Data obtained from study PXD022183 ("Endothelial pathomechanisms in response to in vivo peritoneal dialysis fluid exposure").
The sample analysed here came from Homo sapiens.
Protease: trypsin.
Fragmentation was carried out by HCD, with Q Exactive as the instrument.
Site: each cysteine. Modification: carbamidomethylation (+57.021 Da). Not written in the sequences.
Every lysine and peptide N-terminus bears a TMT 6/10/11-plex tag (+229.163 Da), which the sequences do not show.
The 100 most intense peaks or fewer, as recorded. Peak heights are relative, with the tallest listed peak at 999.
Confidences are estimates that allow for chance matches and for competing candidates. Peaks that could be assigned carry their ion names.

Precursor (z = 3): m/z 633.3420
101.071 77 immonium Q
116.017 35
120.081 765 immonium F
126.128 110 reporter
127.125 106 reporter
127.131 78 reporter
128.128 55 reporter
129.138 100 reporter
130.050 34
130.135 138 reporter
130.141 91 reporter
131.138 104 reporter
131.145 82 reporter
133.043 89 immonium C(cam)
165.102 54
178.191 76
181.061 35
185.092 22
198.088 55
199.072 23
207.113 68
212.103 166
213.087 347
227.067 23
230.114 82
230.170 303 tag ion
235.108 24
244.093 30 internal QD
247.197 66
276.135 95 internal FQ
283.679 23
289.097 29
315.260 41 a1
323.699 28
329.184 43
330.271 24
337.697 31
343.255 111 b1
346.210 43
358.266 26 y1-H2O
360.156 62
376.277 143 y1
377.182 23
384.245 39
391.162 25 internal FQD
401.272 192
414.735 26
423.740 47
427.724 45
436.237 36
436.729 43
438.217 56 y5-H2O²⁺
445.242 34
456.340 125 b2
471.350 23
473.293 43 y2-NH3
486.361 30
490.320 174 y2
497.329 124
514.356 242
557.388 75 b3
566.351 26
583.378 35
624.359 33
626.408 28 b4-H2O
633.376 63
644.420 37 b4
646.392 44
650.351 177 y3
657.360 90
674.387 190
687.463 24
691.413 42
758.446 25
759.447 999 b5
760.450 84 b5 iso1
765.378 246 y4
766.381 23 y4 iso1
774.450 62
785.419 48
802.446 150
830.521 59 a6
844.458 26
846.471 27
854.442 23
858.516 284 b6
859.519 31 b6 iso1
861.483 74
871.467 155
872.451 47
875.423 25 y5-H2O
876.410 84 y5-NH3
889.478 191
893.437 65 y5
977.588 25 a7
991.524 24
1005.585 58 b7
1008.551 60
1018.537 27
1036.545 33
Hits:
  ILTSDVFQDCNK, probability 99%
Elemental formula: C77[13C]8H138N18[15N]2O26S
Bonds covered: 11 of 11
Taxon: Homo sapiens